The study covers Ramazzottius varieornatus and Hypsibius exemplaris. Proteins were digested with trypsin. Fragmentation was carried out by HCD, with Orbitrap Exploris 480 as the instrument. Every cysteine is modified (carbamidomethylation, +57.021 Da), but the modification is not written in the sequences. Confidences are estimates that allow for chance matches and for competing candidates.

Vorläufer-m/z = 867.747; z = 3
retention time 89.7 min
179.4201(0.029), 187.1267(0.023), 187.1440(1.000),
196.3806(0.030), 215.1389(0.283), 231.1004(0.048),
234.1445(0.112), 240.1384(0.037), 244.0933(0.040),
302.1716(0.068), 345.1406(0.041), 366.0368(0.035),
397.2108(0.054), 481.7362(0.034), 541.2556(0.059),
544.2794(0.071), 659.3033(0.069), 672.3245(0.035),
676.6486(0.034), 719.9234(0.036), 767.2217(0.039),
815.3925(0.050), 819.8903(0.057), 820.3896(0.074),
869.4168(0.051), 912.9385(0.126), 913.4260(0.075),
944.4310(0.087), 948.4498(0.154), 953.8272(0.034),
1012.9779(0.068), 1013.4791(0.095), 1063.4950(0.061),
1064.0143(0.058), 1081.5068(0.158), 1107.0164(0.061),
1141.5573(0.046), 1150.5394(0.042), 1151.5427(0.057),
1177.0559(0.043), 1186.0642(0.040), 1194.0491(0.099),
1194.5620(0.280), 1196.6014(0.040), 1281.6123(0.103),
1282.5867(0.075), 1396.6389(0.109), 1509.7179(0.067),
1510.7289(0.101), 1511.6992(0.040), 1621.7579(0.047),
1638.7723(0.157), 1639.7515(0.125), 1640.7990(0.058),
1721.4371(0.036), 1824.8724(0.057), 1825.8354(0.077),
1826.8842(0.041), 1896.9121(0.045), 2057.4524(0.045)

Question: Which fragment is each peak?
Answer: y2 +SK (234.1445), y3 +Y (397.2108), y4 +F (544.2794), y5 +D (659.3033), y7 +GV (815.3925), y8 +E (944.4310), y9 +H (1081.5068), y9++ (541.2556), y10 +L (1194.5620), y11 +S (1281.6123), y12 +D (1396.6389), y13 +I (1509.7179), y14 +E (1638.7723), y14++ (819.8903), y15++ +V (869.4168), y16 +S (1824.8724), y16++ (912.9385), y17++ +A (948.4498), y18++ +E (1012.9779), y19++ +T (1063.4950), y20++ +S (1107.0164), y21++ +S (1150.5394), y22++ +S (1194.0491), b2 +TL (215.1389), b3 +S (302.1716), y14-NH3 (1621.7579), b16-H2O (1639.7515), b16-H2O++ (820.3896), b18-H2O (1825.8354), b18-H2O++ (913.4260), a2 (187.1440), y18++ isotope (1013.4791), y13 isotope (1510.7289)

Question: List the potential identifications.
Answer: TLSSSTEASVEIDSLHEGVDFYSK
Probability correct: 0.99

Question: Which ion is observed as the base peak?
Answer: m/z 187.1440: a2, the first 2 residues (TL), charge 1+, minus CO.

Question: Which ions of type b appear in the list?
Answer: b2 and b3.

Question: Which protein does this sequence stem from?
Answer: HSP70-13 (RvY_14004-1, A0A1D1VV02, Ramazzottius varieornatus), residues 274 to 297.